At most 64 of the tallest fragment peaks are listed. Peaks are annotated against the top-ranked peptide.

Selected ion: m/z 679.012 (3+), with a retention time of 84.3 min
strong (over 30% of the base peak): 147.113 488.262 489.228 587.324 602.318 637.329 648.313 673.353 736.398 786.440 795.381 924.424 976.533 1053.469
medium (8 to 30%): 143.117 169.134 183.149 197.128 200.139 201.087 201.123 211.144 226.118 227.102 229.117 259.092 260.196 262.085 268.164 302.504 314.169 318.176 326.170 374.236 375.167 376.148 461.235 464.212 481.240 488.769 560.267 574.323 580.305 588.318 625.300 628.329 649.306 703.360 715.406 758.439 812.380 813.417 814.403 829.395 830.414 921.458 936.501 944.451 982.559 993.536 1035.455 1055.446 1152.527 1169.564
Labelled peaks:
- y1 +K, 147.113
- y2 +I, 260.196
- y3 +N, 374.236
- y5 +C[Carbamidomethyl]N, 648.313
- y6 +F, 795.381
- y7 +E, 924.424
- y8 +E, 1053.469
- y9 +V, 1152.527
- y10^2 +P, 625.300
- b2 +IP, 211.144
- b3 +D, 326.170
- b4 +Y, 489.228
- b5 +I, 602.318
- b6 +I, 715.406
- b7 +A, 786.440
- b9 +PV, 982.559
- y8-H2O, 1035.455
- a2, 183.149
- a5, 574.323
- a7, 758.439
- internal PV-CO, 169.134
- internal PV, 197.128
- internal VE-CO, 201.123
- internal VE, 229.117
- internal EE, 259.092
- internal APV, 268.164
- internal PDY, 376.148
- internal PDYIIA, 673.353
Suggested sequence: IPDYIIAPVEEFC[Carbamidomethyl]NNIK
Match probability: 0.99
Theoretical neutral mass: 2034.0132 Da
Matched intensity: 56%
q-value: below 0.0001
Organism: Nasonia vitripennis
Neutral mass: 2034.014 Da
Residues whose order the peaks leave open: I1-P2, C13-N14

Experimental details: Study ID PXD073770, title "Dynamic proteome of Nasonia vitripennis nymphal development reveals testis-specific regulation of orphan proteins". The sample material stems from Nasonia vitripennis. Peptides were generated by digestion with trypsin. Data were collected on Q Exactive HF.